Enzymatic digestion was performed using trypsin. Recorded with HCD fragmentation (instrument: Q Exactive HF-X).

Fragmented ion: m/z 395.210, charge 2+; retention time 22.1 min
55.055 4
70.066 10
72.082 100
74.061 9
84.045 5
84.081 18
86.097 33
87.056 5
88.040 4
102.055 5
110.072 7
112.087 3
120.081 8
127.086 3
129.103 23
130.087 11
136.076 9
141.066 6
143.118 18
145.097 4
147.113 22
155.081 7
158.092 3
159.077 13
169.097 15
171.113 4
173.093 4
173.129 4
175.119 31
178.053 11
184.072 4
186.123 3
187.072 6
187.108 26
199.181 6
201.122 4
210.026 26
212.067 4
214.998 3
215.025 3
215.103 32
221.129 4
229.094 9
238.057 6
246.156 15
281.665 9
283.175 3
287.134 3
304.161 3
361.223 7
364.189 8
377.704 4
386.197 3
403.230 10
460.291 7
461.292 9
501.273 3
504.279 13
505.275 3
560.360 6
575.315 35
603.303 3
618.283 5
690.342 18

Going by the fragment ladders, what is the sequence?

Taking the precursor at m/z 395.210 with its charge of 2+, we get a neutral mass of 788.405 Da.

y series from the C-terminal end, starting value H2O + H+ (19.018):
y1 175.119: +156.101 = R
y2 304.161: +129.042 = E
y3 403.230: +99.069 = V
y4 504.279: +101.049 = T
y5 575.315: +71.036 = A
y6 690.342: +115.027 = D
Step from the final y ion to the whole peptide (MH+): 99.07 = V

Matched to VDATVER, 788.403 Da calc.

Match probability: 0.99
Assignments:
- immonium V, 72.082
- immonium T, 74.061
- immonium E-H2O, 84.045
- immonium D, 88.040
- immonium E, 102.055
- immonium R-NH3, 112.087
- y1-NH3, 158.092
- y1, 175.119
- a2, 187.108
- b2, 215.103
- y2-NH3, 287.134
- y2, 304.161
- y3, 403.230
- y4, 504.279
- y5, 575.315
- y6, 690.342